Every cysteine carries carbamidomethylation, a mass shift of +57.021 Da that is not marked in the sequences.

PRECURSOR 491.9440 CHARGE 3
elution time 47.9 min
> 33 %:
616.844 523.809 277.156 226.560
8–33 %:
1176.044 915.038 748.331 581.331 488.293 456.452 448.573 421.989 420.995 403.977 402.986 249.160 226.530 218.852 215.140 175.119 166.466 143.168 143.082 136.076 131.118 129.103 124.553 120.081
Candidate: LQADAPTSVIFRR
Reliability: fairly confident
Modified residues: none
Theoretical neutral mass: 1472.8100 Da
Mass error: +0.1 ppm
Explained intensity: 31%
Stretches of unproven order: L1-Q2, P6-R12
Ions assigned: 175.119 = y1, 488.293 = y8²⁺, 523.809 = y9²⁺, 581.331 = y10²⁺, 616.844 = y11²⁺, 120.081 = immonium F

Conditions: The sample is from Fomitopsis pinicola. The peptides come from proteins digested with trypsin. Note that the instrument was Orbitrap Exploris 480.